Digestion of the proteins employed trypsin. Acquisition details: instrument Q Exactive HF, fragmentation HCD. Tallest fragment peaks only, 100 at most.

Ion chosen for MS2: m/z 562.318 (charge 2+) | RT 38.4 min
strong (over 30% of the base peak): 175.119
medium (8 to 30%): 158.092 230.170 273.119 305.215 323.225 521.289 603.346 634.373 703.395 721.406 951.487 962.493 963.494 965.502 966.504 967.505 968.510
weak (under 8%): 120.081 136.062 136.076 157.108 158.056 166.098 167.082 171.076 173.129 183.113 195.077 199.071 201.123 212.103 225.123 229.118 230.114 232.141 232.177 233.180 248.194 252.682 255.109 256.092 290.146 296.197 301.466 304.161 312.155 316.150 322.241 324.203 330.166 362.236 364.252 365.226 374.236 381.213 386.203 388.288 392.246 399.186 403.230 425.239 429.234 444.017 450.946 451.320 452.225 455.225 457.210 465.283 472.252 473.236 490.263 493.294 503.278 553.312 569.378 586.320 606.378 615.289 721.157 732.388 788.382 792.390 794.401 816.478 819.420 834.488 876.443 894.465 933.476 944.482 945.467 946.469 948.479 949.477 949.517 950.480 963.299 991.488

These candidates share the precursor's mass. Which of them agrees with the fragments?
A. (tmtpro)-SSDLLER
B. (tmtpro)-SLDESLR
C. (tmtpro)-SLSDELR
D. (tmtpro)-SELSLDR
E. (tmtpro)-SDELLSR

D, peptide (tmtpro)-SELSLDR.

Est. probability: 99%
Peak assignments:
- y1-H2O, 157.108
- y1-NH3, 158.092
- int LS-CO, 173.129
- y1, 175.119
- int LS-H2O, 183.113
- int LS, 201.123
- int LD, 229.118
- y2-NH3, 273.119
- y2, 290.146
- intact tag, 305.215
- int ELS-H2O, 312.155
- int SLD, 316.150
- int ELS, 330.166
- a1, 364.252
- y3-NH3, 386.203
- b1, 392.246
- y3, 403.230
- int LSLD, 429.234
- y4-H2O, 472.252
- y4-NH3, 473.236
- y4, 490.263
- a2, 493.294
- b2-H2O, 503.278
- b2, 521.289
- precursor-H2O(2+), 553.312
- y5-NH3, 586.320
- y5, 603.346
- a3, 606.378
- b3, 634.373
- b4-H2O, 703.395
- b4, 721.406
- y6, 732.388
- b5-H2O, 816.478
- b5, 834.488
- b6, 949.517